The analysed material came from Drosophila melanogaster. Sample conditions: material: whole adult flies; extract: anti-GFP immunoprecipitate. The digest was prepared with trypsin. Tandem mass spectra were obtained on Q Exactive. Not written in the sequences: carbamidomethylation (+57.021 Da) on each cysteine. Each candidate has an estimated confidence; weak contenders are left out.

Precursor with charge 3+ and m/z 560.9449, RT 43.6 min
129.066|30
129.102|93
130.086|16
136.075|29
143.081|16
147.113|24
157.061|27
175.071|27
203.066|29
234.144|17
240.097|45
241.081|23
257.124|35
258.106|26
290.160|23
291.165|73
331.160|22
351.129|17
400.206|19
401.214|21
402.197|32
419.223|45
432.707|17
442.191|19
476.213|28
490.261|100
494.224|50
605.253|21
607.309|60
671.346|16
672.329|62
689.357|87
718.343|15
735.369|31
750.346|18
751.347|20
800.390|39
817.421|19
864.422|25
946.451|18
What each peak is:
ion	m/z
y1	147.113
y2	234.144
y3	291.165
y4	419.223
y5	490.261
y7	689.357
y8	817.421
y9	946.451
b2	203.066
b3	331.160
b4	494.224
b5	607.309
b6	735.369
b7(2+)	432.707
y1-H2O	129.102
y1-NH3	130.086
y4-H2O	401.214
y4-NH3	402.197
y7-H2O	671.346
y7-NH3	672.329
y8-NH3	800.390
y8-H2O(2+)	400.206
b4-H2O	476.213
b6-NH3	718.343
a2	175.071
internal AA	143.081
internal QE-H2O	240.097
internal QQ	257.124
internal QE	258.106
immonium Y	136.075
Suggested sequence: SDKYLQEQQAAQGSK
Certainty: firm
Mods: none; Molecular formula: C70H113N21O27; Calculated monoisotopic mass: 1679.8115 Da; Intensity explained: 83%; Cleavages seen: 12 of 14; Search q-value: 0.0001; Neutral mass: 1679.813 Da